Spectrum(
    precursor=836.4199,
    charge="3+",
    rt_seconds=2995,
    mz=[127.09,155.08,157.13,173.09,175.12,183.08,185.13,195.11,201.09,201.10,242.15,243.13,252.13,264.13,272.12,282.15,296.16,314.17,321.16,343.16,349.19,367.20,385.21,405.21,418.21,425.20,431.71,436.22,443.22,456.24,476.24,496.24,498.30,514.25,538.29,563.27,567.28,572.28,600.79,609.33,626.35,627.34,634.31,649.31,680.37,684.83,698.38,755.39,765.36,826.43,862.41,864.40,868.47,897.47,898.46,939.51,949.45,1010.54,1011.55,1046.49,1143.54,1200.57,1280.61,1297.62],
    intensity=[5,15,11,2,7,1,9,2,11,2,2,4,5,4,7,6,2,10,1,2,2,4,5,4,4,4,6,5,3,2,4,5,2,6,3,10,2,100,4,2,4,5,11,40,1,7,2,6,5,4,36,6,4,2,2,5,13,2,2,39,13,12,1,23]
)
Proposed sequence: ALEAELQLAAEAPGPPSPMASATER [99%]
Elemental formula: C107H175N29O38S | Theoretical neutral mass: 2506.2374 Da | Precursor mass error: +0.2 ppm | Intensity explained: 92% | From protein: Ras association domain-containing protein 7 (RASSF7, Q02833) | Position in protein: 216-240 | Species: Homo sapiens
Interpreted peaks: y1 (175.12), y3 (405.21), y4 (476.24), y5 (563.27), y5(2+) (282.15), y6 (634.31), y7 (765.36), y8 (862.41), y8(2+) (431.71), y9 (949.45), y10 (1046.49), y11 (1143.54), y11(2+) (572.28), y12 (1200.57), y12(2+) (600.79), y13 (1297.62), y13(2+) (649.31), y14(2+) (684.83), b2 (185.13), b3 (314.17), b4 (385.21), b5 (514.25), b6 (627.34), b7 (755.39), b8 (868.47), b9 (939.51), b10 (1010.54), y13-NH3 (1280.61), b3-H2O (296.16), b4-H2O (367.20), b5-H2O (496.24), b6-H2O (609.33), a2 (157.13), int. PG-CO (127.09), int. PG (155.08), int. AT (173.09), int. EA-H2O (183.08), int. PP (195.11), int. EA (201.09), int. LQ (242.15), int. LE (243.13), int. PGP (252.13), int. AAE (272.12), int. AAEA (343.16), int. PGPP (349.19), int. PGPPS (436.22), int. LEAE (443.22), b10 13C (1011.55)

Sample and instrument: Biological source: Homo sapiens. Protease used: trypsin. Fragmentation by HCD.